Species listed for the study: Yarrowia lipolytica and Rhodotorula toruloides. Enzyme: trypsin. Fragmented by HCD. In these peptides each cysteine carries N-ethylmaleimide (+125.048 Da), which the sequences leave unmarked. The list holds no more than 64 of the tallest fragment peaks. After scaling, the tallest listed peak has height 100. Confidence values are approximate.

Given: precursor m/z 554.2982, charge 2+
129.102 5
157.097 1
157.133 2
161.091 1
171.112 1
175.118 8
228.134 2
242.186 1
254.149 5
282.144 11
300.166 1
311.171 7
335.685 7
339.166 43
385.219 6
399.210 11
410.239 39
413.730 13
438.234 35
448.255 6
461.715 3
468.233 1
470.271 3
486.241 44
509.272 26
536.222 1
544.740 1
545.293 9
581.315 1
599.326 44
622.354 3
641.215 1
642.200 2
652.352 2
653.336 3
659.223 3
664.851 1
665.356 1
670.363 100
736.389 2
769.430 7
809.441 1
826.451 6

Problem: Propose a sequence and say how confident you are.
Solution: [-17.0265]-QGLGVALSSHR
How sure: very high

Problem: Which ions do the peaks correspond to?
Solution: 129.102 is int(GV-CO), 157.097 is int(GV), 171.112 is int(GL), 175.118 is y1+, 228.134 is int(GLG), 254.149 is a3+, 282.144 is b3+, 300.166 is y5++, 311.171 is a4+, 335.685 is y6++, 339.166 is b4+, 385.219 is y7++, 399.210 is y3+, 410.239 is a5+, 413.730 is y8++, 438.234 is b5+, 468.233 is y4-H2O+, 470.271 is y9++, 486.241 is y4+, 509.272 is b6+, 545.293 is precursor-H2O++, 581.315 is y5-H2O+, 599.326 is y5+, 622.354 is b7+, 652.352 is y6-H2O+, 653.336 is y6-NH3+, 670.363 is y6+, 769.430 is y7+, 826.451 is y8+

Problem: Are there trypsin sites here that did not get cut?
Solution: None.

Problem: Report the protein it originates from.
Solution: 26S proteasome regulatory subunit RPN2 (FGENESH: predicted gene_3.233, A0A0K3CFE6, Rhodotorula toruloides), residues 161 to 171.

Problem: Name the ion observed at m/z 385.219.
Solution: You are looking at y7++ at m/z 385.219, which corresponds to the last 7 residues (VALSSHR), charge 2+.

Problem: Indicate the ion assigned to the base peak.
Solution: m/z 670.363: y6+, the last 6 residues (ALSSHR), charge 1+.